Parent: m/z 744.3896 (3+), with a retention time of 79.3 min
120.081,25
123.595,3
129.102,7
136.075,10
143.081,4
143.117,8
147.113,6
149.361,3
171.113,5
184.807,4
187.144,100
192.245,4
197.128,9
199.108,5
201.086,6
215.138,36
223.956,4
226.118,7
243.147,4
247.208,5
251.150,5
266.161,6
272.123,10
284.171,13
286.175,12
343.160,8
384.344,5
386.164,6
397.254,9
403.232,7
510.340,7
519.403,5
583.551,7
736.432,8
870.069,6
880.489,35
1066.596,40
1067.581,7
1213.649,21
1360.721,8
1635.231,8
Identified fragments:
  147.113 y1 +K
  284.171 y2 +H
  397.254 y3 +I
  510.340 y4 +I
  736.432 y6 +PE
  880.489 y8 +SG
  1066.596 y10 +SV
  1213.649 y11 +F
  1360.721 y12 +F
  215.138 b2 +TI
  286.175 b3 +A
  129.102 y1-18
  266.161 y2-18
  197.128 b2-18
  187.144 a2
  143.081 AA internal
  201.086 AE internal
  251.150 IH internal
  272.123 AAE internal
  343.160 AAEA internal
  386.164 AEAN internal
  120.081 F immonium
Candidates, best first:
#1 TIAAEAEANFFSVSGPEIIHK, 0.90
Modifications: none | Molecular formula: C101H155N25O32 | Calculated monoisotopic mass: 2230.1270 Da | Mass error: +8.9 ppm | Share of listed intensity explained: 78% | Cleavages seen: 11 of 20 | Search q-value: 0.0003 | Source protein: AAA family ATPase (THSYN_11765, A0A2K8U7N7) | Measured neutral mass: 2230.147 Da | Order taken from the database: T1-I2, A4-N9, S12-V13, S14-G15, P16-E17

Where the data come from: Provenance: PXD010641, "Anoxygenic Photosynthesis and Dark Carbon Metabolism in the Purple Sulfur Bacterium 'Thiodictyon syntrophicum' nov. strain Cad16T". organism=Candidatus Thiodictyon syntrophicum str. Cad16. Purple sulfur bacterium str. Cad16T cultures were incubated in dialysis bags in the Lake Cadagno chemocline for three months. Samples were taken during day (light) and night (dark) to compare the proteome by label-free quantitative proteomics. The sample: strain: Cad16T; genome: GCA_002813775.1; material: cells from in situ dialysis bag culture; medium: autotrophic Pfennig's medium II; setting: Lake Cadagno chemocline, in situ. Enzyme: trypsin. Setup: Q Exactive, HCD.